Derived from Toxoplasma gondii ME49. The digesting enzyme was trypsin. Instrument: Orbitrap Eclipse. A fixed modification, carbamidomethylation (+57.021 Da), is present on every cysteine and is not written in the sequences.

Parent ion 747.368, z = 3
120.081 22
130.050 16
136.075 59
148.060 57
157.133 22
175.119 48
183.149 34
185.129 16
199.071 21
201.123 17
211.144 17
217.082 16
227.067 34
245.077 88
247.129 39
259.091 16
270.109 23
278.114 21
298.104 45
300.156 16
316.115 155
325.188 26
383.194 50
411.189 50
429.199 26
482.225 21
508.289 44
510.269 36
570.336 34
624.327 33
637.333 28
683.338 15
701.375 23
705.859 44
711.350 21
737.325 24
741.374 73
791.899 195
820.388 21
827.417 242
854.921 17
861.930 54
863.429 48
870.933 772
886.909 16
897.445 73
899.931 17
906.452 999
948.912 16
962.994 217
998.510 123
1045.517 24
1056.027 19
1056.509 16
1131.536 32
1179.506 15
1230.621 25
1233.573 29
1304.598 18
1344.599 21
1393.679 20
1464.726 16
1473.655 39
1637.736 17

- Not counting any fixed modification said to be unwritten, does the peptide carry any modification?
  No.

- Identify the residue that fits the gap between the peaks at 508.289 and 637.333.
  The spacing comes out at 129.044. That corresponds to glutamate (E), residue mass 129.043.

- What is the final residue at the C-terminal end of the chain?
  That is arginine (R).

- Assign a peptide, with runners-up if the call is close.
  EDALASATAYVERPEEYGLR
Confidence in the match: 99%

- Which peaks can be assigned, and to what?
  175.12 = y1 | 508.29 = y4 | 637.33 = y5 | 863.43 = y7 | 510.27 = y8++ | 624.33 = y10++ | 705.86 = y11++ | 741.37 = y12++ | 791.90 = y13++ | 827.42 = y14++ | 870.93 = y15++ | 906.45 = y16++ | 962.99 = y17++ | 998.51 = y18++ | 1056.03 = y19++ | 245.08 = b2 | 316.12 = b3 | 429.20 = b4 | 1131.54 = y9-NH3 | 1230.62 = y10-NH3 | 1393.68 = y11-NH3 | 1464.73 = y12-NH3 | 861.93 = y15-H2O++ | 897.45 = y16-H2O++ | 227.07 = b2-H2O | 298.10 = b3-H2O | 411.19 = b4-H2O | 482.23 = b5-H2O | 217.08 = a2 | 157.13 = int AL-CO | 185.13 = int AL | 259.09 = int EE | 300.16 = int DAL | 136.08 = Y immonium

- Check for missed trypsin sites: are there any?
  Missed sites: 0.

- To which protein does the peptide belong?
  C3H1-type domain-containing protein (TGME49_306400, S8G6X4), residues 1369 to 1388.